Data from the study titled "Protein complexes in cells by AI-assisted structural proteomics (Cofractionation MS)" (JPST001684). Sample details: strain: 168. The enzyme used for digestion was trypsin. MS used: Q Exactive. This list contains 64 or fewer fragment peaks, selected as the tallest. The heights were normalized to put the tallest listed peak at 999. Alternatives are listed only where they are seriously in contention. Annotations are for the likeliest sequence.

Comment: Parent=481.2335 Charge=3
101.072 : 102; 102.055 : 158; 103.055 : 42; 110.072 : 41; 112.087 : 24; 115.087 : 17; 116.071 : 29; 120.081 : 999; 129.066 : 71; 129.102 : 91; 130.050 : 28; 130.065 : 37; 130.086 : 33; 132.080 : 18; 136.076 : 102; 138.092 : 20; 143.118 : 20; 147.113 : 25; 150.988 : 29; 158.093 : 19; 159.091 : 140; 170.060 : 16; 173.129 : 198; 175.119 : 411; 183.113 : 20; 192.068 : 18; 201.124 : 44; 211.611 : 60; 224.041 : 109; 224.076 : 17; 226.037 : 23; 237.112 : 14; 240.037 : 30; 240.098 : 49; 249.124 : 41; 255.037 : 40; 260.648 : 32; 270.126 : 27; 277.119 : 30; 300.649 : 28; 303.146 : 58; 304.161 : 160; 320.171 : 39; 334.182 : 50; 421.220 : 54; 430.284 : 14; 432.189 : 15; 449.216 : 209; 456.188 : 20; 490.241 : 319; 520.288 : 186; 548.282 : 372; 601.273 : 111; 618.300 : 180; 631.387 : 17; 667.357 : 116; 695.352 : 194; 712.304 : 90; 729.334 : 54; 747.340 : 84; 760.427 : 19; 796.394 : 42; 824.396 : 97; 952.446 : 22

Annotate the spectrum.
101.072 = imm. Q, 102.055 = imm. E, 112.087 = imm. R-NH3, 120.081 = imm. F, 136.076 = imm. Y, 158.093 = y1-NH3, 159.091 = imm. W, 175.119 = y1, 237.112 = y3-NH3(2+), 249.124 = internal FE-CO, 277.119 = internal FE, 300.649 = y4-H2O(2+), 303.146 = b2-NH3, 304.161 = y2, 320.171 = b2, 421.220 = a3, 432.189 = b3-NH3, 449.216 = b3, 490.241 = y3, 520.288 = a4, 548.282 = b4, 601.273 = y4-NH3, 618.300 = y4, 667.357 = a5, 695.352 = b5, 729.334 = y5-H2O, 747.340 = y5, 796.394 = a6, 824.396 = b6, 952.446 = b7

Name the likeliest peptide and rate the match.
YREVFEQWER (very high, 99%)

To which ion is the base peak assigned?
m/z 120.081, ion imm. F, the immonium ion of phenylalanine.